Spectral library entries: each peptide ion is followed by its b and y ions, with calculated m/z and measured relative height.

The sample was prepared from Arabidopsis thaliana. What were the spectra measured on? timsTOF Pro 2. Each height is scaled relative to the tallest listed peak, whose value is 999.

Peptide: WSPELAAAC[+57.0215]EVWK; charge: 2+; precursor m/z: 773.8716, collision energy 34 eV
m/z 1273.625 (I=151) y11,
m/z 1176.572 (I=492) y10,
m/z 1047.529 (I=386) y9,
m/z 934.445 (I=893) y8,
m/z 863.408 (I=969) y7,
m/z 792.371 (I=999) y6,
m/z 721.334 (I=772) y5,
m/z 684.335 (I=166) b6

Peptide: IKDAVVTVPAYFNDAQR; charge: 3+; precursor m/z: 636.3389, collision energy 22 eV
m/z 1157.656 (I=853) b11,
m/z 1081.506 (I=335) y9,
m/z 994.593 (I=573) b10,
m/z 984.453 (I=384) y8,
m/z 913.416 (I=761) y7,
m/z 826.503 (I=432) b8,
m/z 750.353 (I=360) y6,
m/z 727.435 (I=579) b7,
m/z 626.387 (I=408) b6,
m/z 603.284 (I=828) y5,
m/z 590.791 (I=999) y10^2+,
m/z 541.257 (I=67) y9^2+,
m/z 527.319 (I=639) b5,
m/z 457.212 (I=621) y7^2+

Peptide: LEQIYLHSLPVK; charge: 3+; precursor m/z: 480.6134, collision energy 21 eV
m/z 1069.641 (I=485) y9,
m/z 984.515 (I=323) b8,
m/z 956.556 (I=784) y8,
m/z 793.493 (I=347) y7,
m/z 663.874 (I=544) y11^2+,
m/z 647.364 (I=963) b11^2+,
m/z 647.340 (I=407) b5,
m/z 599.353 (I=999) y10^2+,
m/z 543.350 (I=323) y5,
m/z 492.761 (I=323) b8^2+

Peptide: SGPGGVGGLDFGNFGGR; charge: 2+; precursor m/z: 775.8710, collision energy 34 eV
m/z 1309.628 (I=284) y14,
m/z 1252.607 (I=265) y13,
m/z 1195.585 (I=251) y12,
m/z 1096.517 (I=681) y11,
m/z 1039.496 (I=622) y10,
m/z 982.474 (I=146) y9,
m/z 869.390 (I=734) y8,
m/z 797.379 (I=357) b10,
m/z 754.363 (I=529) y7,
m/z 682.352 (I=212) b9,
m/z 607.295 (I=490) y6,
m/z 569.268 (I=311) b8,
m/z 512.246 (I=410) b7,
m/z 455.225 (I=655) b6,
m/z 436.230 (I=661) y4,
m/z 356.156 (I=635) b5,
m/z 299.135 (I=999) b4

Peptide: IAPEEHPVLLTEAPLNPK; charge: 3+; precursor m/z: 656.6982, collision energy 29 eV
m/z 1095.641 (I=364) y10,
m/z 892.483 (I=999) y16^2+,
m/z 869.473 (I=434) y8,
m/z 843.957 (I=126) y15^2+,
m/z 768.425 (I=459) y7,
m/z 639.382 (I=339) y6,
m/z 568.345 (I=609) y5

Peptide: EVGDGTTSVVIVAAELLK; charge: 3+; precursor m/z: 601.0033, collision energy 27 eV
m/z 1141.719 (I=504) y11,
m/z 1058.536 (I=287) b11,
m/z 955.619 (I=478) y9,
m/z 945.452 (I=678) b10,
m/z 856.550 (I=539) y8,
m/z 846.384 (I=999) b9,
m/z 743.466 (I=704) y7,
m/z 644.398 (I=956) y6

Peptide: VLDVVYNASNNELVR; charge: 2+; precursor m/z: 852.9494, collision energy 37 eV
m/z 1492.739 (I=92) y13,
m/z 1278.644 (I=265) y11,
m/z 1189.585 (I=189) b11,
m/z 1179.575 (I=558) y10,
m/z 1016.512 (I=289) y9,
m/z 961.499 (I=221) b9,
m/z 902.469 (I=927) y8,
m/z 874.467 (I=265) b8,
m/z 831.432 (I=706) y7,
m/z 803.430 (I=790) b7,
m/z 744.400 (I=281) y6,
m/z 689.387 (I=233) b6,
m/z 630.357 (I=393) y5,
m/z 526.324 (I=140) b5,
m/z 516.314 (I=373) y4,
m/z 427.255 (I=999) b4,
m/z 387.271 (I=622) y3,
m/z 328.187 (I=923) b3,
m/z 274.187 (I=409) y2

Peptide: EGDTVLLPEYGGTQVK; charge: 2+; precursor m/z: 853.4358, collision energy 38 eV
m/z 1204.657 (I=321) y11,
m/z 1091.573 (I=527) y10,
m/z 978.489 (I=757) y9,
m/z 881.436 (I=242) y8,
m/z 825.435 (I=781) b8,
m/z 752.394 (I=642) y7,
m/z 728.383 (I=442) b7,
m/z 615.298 (I=999) b6,
m/z 502.214 (I=872) b5,
m/z 403.146 (I=363) b4

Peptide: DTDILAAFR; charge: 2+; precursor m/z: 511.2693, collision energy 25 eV
m/z 906.504 (I=519) y8,
m/z 805.457 (I=622) y7,
m/z 700.351 (I=429) b7,
m/z 690.430 (I=542) y6,
m/z 629.314 (I=565) b6,
m/z 577.346 (I=999) y5,
m/z 558.277 (I=467) b5,
m/z 464.262 (I=618) y4,
m/z 445.193 (I=400) b4,
m/z 393.224 (I=358) y3,
m/z 332.109 (I=584) b3

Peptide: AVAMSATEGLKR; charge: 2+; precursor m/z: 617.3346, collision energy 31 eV
m/z 1063.556 (I=493) y10,
m/z 992.519 (I=500) y9,
m/z 861.479 (I=542) y8,
m/z 774.447 (I=530) y7,
m/z 703.410 (I=518) y6,
m/z 602.362 (I=481) y5,
m/z 473.319 (I=999) y4,
m/z 242.150 (I=414) b3

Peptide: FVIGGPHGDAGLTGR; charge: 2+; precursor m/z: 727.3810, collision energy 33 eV
m/z 1094.534 (I=881) y12,
m/z 1037.512 (I=562) y11,
m/z 980.491 (I=193) y10,
m/z 880.431 (I=554) b9,
m/z 765.404 (I=495) b8,
m/z 746.379 (I=705) y8,
m/z 574.331 (I=999) y6

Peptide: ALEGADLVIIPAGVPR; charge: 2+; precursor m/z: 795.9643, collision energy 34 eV
m/z 1406.800 (I=227) y14,
m/z 1319.757 (I=469) b14,
m/z 1277.758 (I=409) y13,
m/z 1149.699 (I=379) y11,
m/z 1034.672 (I=711) y10,
m/z 995.577 (I=643) b10,
m/z 921.588 (I=855) y9,
m/z 882.493 (I=999) b9,
m/z 822.520 (I=749) y8,
m/z 769.409 (I=386) b8,
m/z 709.436 (I=681) y7,
m/z 670.341 (I=802) b7,
m/z 596.352 (I=749) y6,
m/z 557.257 (I=379) b6,
m/z 499.299 (I=659) y5,
m/z 428.262 (I=900) y4

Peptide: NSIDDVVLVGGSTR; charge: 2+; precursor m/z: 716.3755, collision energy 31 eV
m/z 1230.669 (I=351) y12,
m/z 1117.585 (I=405) y11,
m/z 1002.558 (I=158) y10,
m/z 955.509 (I=104) b9,
m/z 887.531 (I=270) y9,
m/z 788.462 (I=262) y8,
m/z 743.357 (I=289) b7,
m/z 689.394 (I=999) y7,
m/z 644.289 (I=177) b6,
m/z 576.310 (I=440) y6,
m/z 545.220 (I=266) b5,
m/z 477.242 (I=413) y5,
m/z 430.193 (I=374) b4,
m/z 315.166 (I=347) b3

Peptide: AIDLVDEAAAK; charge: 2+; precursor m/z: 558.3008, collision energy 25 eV
m/z 931.473 (I=186) y9,
m/z 816.446 (I=544) y8,
m/z 756.377 (I=604) b7,
m/z 703.362 (I=500) y7,
m/z 604.294 (I=999) y6,
m/z 512.308 (I=403) b5,
m/z 489.267 (I=879) y5,
m/z 413.239 (I=619) b4,
m/z 300.155 (I=783) b3